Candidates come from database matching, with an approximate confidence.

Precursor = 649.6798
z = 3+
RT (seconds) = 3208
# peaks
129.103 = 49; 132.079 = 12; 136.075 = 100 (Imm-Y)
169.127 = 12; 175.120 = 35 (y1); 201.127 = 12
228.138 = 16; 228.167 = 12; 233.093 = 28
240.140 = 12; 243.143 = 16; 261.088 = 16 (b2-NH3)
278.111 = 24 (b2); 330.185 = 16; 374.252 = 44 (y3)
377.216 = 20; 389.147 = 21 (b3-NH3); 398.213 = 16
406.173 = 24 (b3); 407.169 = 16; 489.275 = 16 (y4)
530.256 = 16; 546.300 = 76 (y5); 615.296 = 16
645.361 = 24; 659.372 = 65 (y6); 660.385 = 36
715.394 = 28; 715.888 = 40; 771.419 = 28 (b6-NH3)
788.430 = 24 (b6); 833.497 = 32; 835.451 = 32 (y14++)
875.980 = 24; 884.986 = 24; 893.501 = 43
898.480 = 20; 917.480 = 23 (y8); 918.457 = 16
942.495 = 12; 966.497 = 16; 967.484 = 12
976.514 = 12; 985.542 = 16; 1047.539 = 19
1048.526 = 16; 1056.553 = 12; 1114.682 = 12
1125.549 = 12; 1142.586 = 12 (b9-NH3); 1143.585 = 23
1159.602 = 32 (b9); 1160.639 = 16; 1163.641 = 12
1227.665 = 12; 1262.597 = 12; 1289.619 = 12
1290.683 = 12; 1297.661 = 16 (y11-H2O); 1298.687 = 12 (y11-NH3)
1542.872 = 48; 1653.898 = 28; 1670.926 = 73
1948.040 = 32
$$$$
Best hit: YNQLLRIEEELGDKAR [99%]
Modifications: none | Elemental formula: C84H139N25O28 | Mass error: -2.3 ppm | Cleavages seen: 10 of 15 | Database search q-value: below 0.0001 | Precursor neutral mass: 1946.018 Da

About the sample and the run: Taxon: Cyprinus carpio. The proteins underwent trypsin digestion. Instrument: TripleTOF 5600.